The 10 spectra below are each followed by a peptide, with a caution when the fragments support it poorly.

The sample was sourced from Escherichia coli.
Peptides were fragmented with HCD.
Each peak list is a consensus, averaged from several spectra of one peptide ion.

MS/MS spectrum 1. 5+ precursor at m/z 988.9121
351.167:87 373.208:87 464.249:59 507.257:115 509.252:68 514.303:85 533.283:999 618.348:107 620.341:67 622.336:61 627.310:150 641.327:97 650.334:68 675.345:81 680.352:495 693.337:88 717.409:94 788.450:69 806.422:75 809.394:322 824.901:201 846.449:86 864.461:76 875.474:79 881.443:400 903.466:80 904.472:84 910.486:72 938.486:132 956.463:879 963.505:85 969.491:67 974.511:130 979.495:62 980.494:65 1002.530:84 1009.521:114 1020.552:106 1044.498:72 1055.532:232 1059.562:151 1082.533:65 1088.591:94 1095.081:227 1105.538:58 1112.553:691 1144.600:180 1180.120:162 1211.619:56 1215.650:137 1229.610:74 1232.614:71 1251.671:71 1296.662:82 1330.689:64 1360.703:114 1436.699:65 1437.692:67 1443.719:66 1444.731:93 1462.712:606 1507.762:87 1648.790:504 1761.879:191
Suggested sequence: LDPVTLEVTQAIHNDLKPFGATINN[Deamidated]TTQTLWFGNTVNSAVTAIDAK, probability 0.25; LDPVTLEVTQAIHNDLKPFGATIN[Deamidated]NTTQTLWFGNTVNSAVTAIDAK, probability 0.25
Fragment matches, assuming the first: 618.35 -> y6; 717.41 -> y7; 788.45 -> y8; 875.47 -> y9; 1088.59 -> y11; 1360.70 -> y14; 1507.76 -> y15; 1095.08 -> b20++; 1009.52 -> y19-H2O++; 1444.73 -> b27-NH3++

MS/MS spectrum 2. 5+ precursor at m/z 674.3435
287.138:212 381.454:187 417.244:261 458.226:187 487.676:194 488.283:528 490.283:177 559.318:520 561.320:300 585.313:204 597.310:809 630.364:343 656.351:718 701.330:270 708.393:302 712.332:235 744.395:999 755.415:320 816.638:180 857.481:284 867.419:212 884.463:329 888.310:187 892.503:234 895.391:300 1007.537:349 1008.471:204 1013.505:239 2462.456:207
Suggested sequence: LGEAMQAVQFGNPAERNDIAMGPLINAAALER, probability 0.60
Fragment matches: 417.24 -> y3; 488.28 -> y4; 559.32 -> y5; 630.36 -> y6; 744.40 -> y7; 857.48 -> y8; 701.33 -> b7; 287.14 -> y2-NH3

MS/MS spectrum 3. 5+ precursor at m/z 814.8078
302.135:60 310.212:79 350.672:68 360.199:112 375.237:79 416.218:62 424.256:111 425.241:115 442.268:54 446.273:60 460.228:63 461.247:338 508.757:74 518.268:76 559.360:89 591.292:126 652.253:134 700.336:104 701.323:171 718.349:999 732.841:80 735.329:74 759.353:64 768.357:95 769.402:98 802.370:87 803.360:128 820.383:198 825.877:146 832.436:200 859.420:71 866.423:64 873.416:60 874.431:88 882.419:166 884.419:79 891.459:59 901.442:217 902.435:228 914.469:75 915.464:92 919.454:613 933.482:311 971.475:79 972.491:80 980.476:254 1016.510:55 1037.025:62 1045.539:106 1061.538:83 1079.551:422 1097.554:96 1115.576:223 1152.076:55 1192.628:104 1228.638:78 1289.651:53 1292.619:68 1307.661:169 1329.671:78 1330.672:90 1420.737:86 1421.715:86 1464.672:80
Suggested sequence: LATEFSGNVPVLNAGDGSN[Deamidated]QHPTQTLLDLFTIQETQGR, probability 0.50; LATEFSGNVPVLN[Deamidated]AGDGSNQHPTQTLLDLFTIQETQGR, probability 0.40
Protein match: Aspartate carbamoyltransferase catalytic subunit (pyrB, P0A786) | Protein's organism: Escherichia coli
Fragment matches, assuming the first: 360.20 -> y3; 461.25 -> y4; 718.35 -> y6; 416.22 -> y7++; 1079.55 -> y9; 1192.63 -> y10; 1307.66 -> y11; 1420.74 -> y12; 820.38 -> b8; 919.45 -> b9; 1016.51 -> b10; 1115.58 -> b11; 700.34 -> y6-H2O; 701.32 -> y6-NH3; 350.67 -> y6-H2O++; 914.47 -> y8-H2O; 915.46 -> y8-NH3; 1061.54 -> y9-H2O; 1289.65 -> y11-H2O; 802.37 -> b8-H2O; 803.36 -> b8-NH3; 901.44 -> b9-H2O; 902.44 -> b9-NH3; 1097.55 -> b11-H2O; 891.46 -> a9; 302.14 -> internal ATE; 310.21 -> internal PVL; 424.26 -> internal PVLN

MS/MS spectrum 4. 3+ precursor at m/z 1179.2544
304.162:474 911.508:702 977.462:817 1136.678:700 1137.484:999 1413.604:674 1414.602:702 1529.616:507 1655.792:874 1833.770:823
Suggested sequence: LIPITSQNRIPLLQN[Deamidated]GTFDFEC[Carbamidomethyl]GSTTNNVER, probability 0.60
Fragment matches: 304.16 -> y2; 977.46 -> y9; 1137.48 -> y10; 1413.60 -> y12; 1833.77 -> y16; 1136.68 -> b10; 1414.60 -> y12 isotope

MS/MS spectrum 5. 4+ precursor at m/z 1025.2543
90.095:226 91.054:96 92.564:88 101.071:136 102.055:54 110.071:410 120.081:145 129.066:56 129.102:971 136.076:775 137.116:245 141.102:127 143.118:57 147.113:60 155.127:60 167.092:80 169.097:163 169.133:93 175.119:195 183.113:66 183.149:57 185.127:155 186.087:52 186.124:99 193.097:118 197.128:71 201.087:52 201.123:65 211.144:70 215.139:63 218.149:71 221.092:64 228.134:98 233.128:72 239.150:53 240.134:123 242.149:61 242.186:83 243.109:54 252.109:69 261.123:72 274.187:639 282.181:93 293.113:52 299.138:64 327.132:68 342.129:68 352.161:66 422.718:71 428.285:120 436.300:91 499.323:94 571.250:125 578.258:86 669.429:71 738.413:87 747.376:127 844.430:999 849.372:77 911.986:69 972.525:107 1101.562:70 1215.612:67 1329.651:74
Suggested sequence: LKKEIPDEVHVDPYLC[Carbamidomethyl]TYYYEINN[Deamidated]QKPPFNDVR, probability 0.80; LKKEIPDEVHVDPYLC[Carbamidomethyl]TYYYEIN[Deamidated]NQKPPFNDVR, probability 0.10
Protein match: Periplasmic oligopeptide-binding protein OppA (oppA, P23843) | Protein's organism: Escherichia coli
Fragment matches, assuming the first: 175.12 -> y1; 274.19 -> y2; 747.38 -> y6; 844.43 -> y7; 422.72 -> y7++; 972.53 -> y8; 1215.61 -> y10; 1329.65 -> y11; 242.19 -> b2; 499.32 -> b4; 183.15 -> internal IP-CO; 211.14 -> internal IP; 228.13 -> internal IN; 233.13 -> internal PY-CO; 261.12 -> internal PY; 293.11 -> internal YE; 299.14 -> internal YY-CO; 327.13 -> internal YY; 342.13 -> internal PDE; 352.16 -> internal HVD; 571.25 -> internal PPFND; 578.26 -> internal PDEVH; 101.07 -> imm. Q; 102.06 -> imm. E; 110.07 -> imm. H; 120.08 -> imm. F; 136.08 -> imm. Y

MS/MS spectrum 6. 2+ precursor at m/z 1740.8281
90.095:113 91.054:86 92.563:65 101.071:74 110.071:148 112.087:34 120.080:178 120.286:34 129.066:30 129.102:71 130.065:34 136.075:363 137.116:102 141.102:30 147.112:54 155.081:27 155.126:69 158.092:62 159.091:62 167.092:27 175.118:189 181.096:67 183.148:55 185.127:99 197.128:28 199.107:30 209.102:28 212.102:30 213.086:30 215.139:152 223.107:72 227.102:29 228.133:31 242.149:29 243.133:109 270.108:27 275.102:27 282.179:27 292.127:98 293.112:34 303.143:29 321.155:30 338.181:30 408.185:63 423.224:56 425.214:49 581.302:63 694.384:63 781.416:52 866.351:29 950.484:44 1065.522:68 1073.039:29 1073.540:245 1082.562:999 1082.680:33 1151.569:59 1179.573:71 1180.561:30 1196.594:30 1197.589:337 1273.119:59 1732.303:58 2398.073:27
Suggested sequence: LEYQWTN[Deamidated]NIGDAHTIGTRPDN[Deamidated]GMLSLGVSYR, probability 0.85; LEYQWTNN[Deamidated]IGDAHTIGTRPDN[Deamidated]GMLSLGVSYR, probability 0.05
Chemical formula: C151H230N42O51S | Bonds covered: 11 of 30 | Protein match: Outer membrane protein A (ompA, P0A910) | Protein's organism: Escherichia coli
Fragment matches, assuming the first: 175.12 -> y1; 338.18 -> y2; 425.21 -> y3; 581.30 -> y5; 694.38 -> y6; 781.42 -> y7; 1082.56 -> y10; 1197.59 -> y11; 1073.54 -> y20++; 1273.12 -> y24++; 243.13 -> b2; 158.09 -> y1-NH3; 321.16 -> y2-NH3; 408.19 -> y3-NH3; 1179.57 -> y11-H2O; 1180.56 -> y11-NH3; 215.14 -> a2; 1732.30 -> parent-NH3++; 209.10 -> internal AH; 213.09 -> internal PD; 228.13 -> internal NI; 275.10 -> internal EY-H2O; 292.13 -> internal YQ; 293.11 -> internal EY; 101.07 -> imm. Q; 110.07 -> imm. H; 112.09 -> imm. R-NH3; 136.08 -> imm. Y; 159.09 -> imm. W

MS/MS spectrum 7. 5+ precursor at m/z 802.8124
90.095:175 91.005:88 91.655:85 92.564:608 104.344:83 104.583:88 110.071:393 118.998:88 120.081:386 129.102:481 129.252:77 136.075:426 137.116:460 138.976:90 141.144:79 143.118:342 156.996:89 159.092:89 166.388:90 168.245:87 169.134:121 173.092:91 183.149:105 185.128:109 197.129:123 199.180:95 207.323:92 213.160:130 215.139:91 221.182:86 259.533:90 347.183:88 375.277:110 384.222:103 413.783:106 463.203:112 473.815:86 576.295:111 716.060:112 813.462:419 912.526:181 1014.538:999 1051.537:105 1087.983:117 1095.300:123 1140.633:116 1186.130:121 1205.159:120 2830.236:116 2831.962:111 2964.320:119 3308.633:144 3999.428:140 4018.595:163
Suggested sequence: KIIVACGGAVATSTMAAEEIKELCQNHNIPVELIQC[Carbamidomethyl]R, probability 0.60
Fragment matches: 463.20 -> y3; 576.30 -> y4; 1014.54 -> y8; 813.46 -> b9; 912.53 -> b10; 3308.63 -> y30-NH3; 169.13 -> b3-H2O++; 110.07 -> imm. H

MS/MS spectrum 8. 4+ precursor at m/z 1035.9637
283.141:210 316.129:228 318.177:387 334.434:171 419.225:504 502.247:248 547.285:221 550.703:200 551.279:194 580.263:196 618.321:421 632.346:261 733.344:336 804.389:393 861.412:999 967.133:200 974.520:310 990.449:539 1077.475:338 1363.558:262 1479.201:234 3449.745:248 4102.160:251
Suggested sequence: LGFKGETQINSDLTGYGQWEYN[Deamidated]FQGN[Deamidated]NSEGADAQTGNK, probability 0.25; LGFKGETQINSDLTGYGQWEYN[Deamidated]FQGNN[Deamidated]SEGADAQTGNK, probability 0.20; LGFKGETQIN[Deamidated]SDLTGYGQWEYNFQGN[Deamidated]NSEGADAQTGNK, probability 0.20; LGFKGETQIN[Deamidated]SDLTGYGQWEYNFQGNN[Deamidated]SEGADAQTGNK, probability 0.15
Fragment matches, assuming the first: 419.23 -> y4; 547.29 -> y5; 618.32 -> y6; 733.34 -> y7; 804.39 -> y8; 861.41 -> y9; 990.45 -> y10; 1077.48 -> y11; 1363.56 -> y14; 318.18 -> b3; 632.35 -> b6; 974.52 -> b9; 316.13 -> internal WE

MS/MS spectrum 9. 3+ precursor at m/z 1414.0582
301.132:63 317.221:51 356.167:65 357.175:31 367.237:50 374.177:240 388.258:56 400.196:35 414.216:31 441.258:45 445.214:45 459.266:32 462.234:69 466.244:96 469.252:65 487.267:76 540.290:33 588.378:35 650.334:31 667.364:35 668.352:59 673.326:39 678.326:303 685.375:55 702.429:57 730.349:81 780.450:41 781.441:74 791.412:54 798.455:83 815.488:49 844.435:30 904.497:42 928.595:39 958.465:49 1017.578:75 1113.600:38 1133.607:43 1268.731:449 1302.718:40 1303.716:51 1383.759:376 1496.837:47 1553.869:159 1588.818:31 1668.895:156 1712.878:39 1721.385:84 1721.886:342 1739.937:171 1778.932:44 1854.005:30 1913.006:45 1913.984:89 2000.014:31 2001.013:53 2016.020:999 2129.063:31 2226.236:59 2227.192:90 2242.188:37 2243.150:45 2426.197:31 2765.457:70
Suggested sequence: LATVWNIPVATN[Deamidated]VATADFIIQSPHFN[Deamidated]DAVDILIPDYQR, probability 0.90
Chemical formula: C195H295N47O59 | Bonds covered: 12 of 37 | Protein match: Methylglyoxal synthase (mgsA, P0A731) | Protein's organism: Escherichia coli
Fragment matches: 466.24 -> y3; 678.33 -> y5; 791.41 -> y6; 904.50 -> y7; 1017.58 -> y8; 1302.72 -> y11; 1913.98 -> y16; 2001.01 -> y17; 2129.06 -> y18; 2242.19 -> y19; 1721.89 -> y31++; 685.38 -> b6; 798.46 -> b7; 1668.90 -> b31++; 1712.88 -> y31-H2O++; 367.24 -> b4-H2O; 667.36 -> b6-H2O; 668.35 -> b6-NH3; 780.45 -> b7-H2O; 781.44 -> b7-NH3; 400.20 -> internal VWN; 414.22 -> internal WNI; 1303.72 -> y11 isotope

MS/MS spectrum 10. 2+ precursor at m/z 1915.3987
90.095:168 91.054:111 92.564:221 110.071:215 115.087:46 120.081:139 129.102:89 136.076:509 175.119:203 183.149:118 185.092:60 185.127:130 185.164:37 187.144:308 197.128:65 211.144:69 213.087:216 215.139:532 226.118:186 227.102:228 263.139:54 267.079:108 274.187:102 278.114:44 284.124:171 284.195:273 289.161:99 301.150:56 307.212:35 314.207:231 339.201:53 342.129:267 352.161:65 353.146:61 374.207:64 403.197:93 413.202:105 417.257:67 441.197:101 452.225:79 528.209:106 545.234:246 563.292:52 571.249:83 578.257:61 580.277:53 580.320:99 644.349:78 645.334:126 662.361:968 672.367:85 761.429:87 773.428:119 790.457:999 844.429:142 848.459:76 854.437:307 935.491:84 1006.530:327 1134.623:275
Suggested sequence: KTLVYCSEGSPEGFN[Deamidated]PQLFTSGTTYDASSVPLYNR, probability 0.60
Fragment matches: 175.12 -> y1; 289.16 -> y2; 452.23 -> y3; 662.36 -> y5; 761.43 -> y6; 848.46 -> y7; 935.49 -> y8; 1006.53 -> y9; 645.33 -> y5-NH3; 284.12 -> internal PEG; 314.21 -> internal TLV; 339.20 -> internal PQL; 374.21 -> internal PLY; 120.08 -> imm. F; 136.08 -> imm. Y